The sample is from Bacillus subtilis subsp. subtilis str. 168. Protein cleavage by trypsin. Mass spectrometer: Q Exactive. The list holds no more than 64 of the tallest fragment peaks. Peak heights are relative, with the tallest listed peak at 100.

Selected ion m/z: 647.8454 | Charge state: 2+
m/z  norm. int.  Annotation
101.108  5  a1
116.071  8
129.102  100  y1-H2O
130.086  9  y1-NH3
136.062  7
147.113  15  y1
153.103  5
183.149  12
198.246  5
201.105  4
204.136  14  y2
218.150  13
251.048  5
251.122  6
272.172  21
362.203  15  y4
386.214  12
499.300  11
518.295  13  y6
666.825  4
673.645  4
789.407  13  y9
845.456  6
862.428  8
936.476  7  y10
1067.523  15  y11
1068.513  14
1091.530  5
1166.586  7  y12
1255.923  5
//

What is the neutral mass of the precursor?
1293.676 Da, i.e. (m/z − 1.00728) × 2.

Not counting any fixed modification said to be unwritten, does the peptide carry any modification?
No, nothing to report.

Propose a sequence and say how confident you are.
KVMFAEAGVGTGK 0.99

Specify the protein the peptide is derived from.
Probable ATP-dependent helicase YpvA (ypvA, P50831), residues 58 to 70.

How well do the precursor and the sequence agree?
Using the theoretical m/z of 647.8448, one obtains an error of +0.9 ppm.